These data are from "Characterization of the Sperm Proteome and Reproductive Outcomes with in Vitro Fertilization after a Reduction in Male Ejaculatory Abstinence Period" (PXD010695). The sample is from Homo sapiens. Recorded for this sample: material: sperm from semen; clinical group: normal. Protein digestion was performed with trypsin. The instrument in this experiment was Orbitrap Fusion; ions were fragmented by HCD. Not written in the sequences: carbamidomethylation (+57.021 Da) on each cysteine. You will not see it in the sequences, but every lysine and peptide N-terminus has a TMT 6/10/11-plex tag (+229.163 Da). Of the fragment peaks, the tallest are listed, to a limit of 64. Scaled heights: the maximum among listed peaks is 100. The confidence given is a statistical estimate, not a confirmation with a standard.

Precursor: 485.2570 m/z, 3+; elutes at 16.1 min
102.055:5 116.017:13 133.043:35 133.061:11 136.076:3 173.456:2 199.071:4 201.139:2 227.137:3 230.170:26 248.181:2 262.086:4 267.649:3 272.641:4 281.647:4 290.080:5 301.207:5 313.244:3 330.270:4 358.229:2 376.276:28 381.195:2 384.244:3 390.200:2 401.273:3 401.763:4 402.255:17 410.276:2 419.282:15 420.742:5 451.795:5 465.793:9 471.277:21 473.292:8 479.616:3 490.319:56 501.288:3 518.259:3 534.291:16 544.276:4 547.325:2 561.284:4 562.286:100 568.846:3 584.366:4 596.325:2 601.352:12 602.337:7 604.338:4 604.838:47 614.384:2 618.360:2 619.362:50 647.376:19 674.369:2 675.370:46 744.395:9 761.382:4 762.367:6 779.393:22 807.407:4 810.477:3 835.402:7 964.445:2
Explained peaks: 102.055 [E immonium], 133.043 [C(cam) immonium], 230.170 [intact tag], 262.086 [internal TC], 290.080 [internal CE], 301.207 [b1], 376.276 [y1], 381.195 [y4-H2O²⁺], 384.244 [b2-H2O], 390.200 [y4²⁺], 402.255 [b2], 473.292 [y2-NH3], 490.319 [y2], 534.291 [a3], 544.276 [b3-H2O], 562.286 [b3], 601.352 [y3-H2O], 602.337 [y3-NH3], 619.362 [y3], 647.376 [a4], 675.370 [b4], 761.382 [y4-H2O], 762.367 [y4-NH3], 779.393 [y4], 807.407 [a5], 835.402 [b5], 964.445 [b6]
Putative peptide: ATCLCENK
Estimated confidence: secure
Modified residues: only the fixed ones; Theoretical neutral mass: 1452.7471 Da; Backbone bonds with an ion: 7 of 7; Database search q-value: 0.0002; Observed mass: 1452.749 Da; Order taken from the database: none